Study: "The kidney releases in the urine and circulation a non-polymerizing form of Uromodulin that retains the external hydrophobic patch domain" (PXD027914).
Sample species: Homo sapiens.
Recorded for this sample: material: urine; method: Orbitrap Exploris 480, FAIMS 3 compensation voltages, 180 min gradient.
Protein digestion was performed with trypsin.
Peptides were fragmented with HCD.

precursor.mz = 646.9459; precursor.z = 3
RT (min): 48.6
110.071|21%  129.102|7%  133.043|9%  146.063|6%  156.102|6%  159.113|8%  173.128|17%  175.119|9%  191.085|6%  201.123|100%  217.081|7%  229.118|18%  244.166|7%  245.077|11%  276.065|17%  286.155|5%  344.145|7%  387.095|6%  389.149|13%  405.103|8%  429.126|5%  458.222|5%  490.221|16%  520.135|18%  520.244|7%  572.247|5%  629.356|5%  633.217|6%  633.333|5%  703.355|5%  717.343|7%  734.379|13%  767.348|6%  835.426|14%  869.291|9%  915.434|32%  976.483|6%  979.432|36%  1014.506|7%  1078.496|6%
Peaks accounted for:
* 767.348 = y7
* 979.432 = y9 +PD
* 490.221 = y9^2+
* 1078.496 = y10 +V
* 229.118 = b2 +DI
* 344.145 = b3 +D
* 633.217 = b5 +EC[Carbamidomethyl]
* 129.102 = y1-18
* 703.355 = y7-64
* 915.434 = y9-64
* 458.222 = y9-64^2+
* 1014.506 = y10-64
* 201.123 = a2
* 389.149 = internal-C[Carbamidomethyl]DI
* 520.135 = internal-DEC[Carbamidomethyl]D
* 572.247 = internal-PDAC[Carbamidomethyl]K
* 133.043 = imm(C(cam))
Proposed sequence: DIDEC[Carbamidomethyl]DIVPDAC[Carbamidomethyl]KGGM[Oxidation]K
Confidence: probable, 90%
Mods: carbamidomethylation on C5, carbamidomethylation on C12 and oxidation on M16
Formula: C77H127N21O31S3
Intensity explained: 59%
Bond coverage: 6 of 16
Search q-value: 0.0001
From protein: EGF-containing fibulin-like extracellular matrix protein 1 (EFEMP1, Q12805)
Taxon: Homo sapiens
Observed mass: 1937.816 Da
Order not fixed by the main ion series: D1-I2, E4-C5, D6-I7, P9-D10, A11-K17
Likely co-fragmented peptide: M[Oxidation]SGEC[Carbamidomethyl]APNVSVSVSTSHTTISGGGSR [z=4] - y1 175.119, y6 520.244, y7 633.333, y8 734.379, y9 835.426